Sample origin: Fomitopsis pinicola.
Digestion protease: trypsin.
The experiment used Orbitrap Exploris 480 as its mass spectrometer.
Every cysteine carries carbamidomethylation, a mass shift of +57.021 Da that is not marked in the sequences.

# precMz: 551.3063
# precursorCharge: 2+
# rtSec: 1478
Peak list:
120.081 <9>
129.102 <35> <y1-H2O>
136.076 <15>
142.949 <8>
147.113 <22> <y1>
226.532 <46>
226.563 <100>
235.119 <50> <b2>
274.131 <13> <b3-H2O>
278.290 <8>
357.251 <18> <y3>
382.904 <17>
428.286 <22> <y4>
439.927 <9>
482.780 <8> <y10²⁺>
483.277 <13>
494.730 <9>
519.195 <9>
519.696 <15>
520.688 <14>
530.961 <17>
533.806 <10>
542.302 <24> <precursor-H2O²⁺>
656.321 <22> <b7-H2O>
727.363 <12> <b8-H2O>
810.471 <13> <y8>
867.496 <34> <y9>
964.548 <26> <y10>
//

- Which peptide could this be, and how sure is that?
  HPGGPLDAPLK - 0.99

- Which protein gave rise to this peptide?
  NADP-dependent oxidoreductase domain-containing protein (FOMPIDRAFT_1029351, S8FLJ3, Fomitopsis schrenkii), residues 195 to 205.

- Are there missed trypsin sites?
  Zero missed sites.

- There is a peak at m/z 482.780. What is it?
  The signal at m/z 482.780 is annotated y10²⁺: the last 10 residues (PGGPLDAPLK), charge 2+.